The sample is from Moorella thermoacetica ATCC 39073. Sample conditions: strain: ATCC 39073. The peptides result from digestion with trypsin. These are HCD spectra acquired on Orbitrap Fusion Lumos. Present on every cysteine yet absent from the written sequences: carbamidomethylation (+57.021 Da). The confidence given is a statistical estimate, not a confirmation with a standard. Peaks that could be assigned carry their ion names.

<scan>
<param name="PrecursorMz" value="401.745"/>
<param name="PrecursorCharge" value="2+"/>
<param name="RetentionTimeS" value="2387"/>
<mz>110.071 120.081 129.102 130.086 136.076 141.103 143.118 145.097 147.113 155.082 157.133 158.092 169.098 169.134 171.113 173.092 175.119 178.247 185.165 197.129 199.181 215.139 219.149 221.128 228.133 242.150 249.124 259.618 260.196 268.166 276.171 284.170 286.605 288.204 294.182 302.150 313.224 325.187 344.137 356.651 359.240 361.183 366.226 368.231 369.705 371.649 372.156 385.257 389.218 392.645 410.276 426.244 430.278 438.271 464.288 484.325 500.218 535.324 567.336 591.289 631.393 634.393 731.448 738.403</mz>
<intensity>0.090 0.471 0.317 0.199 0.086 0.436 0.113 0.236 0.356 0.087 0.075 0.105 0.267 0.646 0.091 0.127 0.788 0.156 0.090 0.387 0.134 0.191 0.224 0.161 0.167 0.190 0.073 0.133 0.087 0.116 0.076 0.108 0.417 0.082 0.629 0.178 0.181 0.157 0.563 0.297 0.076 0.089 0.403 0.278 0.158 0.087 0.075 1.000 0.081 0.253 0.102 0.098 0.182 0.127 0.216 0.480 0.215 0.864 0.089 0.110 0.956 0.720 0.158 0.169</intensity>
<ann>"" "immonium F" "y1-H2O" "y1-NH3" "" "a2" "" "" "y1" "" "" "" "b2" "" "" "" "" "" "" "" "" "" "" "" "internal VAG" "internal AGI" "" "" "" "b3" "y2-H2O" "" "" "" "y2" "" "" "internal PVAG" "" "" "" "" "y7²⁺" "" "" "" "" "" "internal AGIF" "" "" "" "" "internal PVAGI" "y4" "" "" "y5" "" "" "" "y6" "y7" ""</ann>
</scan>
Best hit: APVAGIFK (almost certain, 99%)
Calculated mass: 801.4749 Da
Cleavages seen: 6 of 7
From protein: Biotin/lipoyl attachment (Moth_2002, Q2RGZ1)
Protein's organism: Moorella thermoacetica
Observed mass: 801.475 Da
Order not shown by the fragments: G5-I6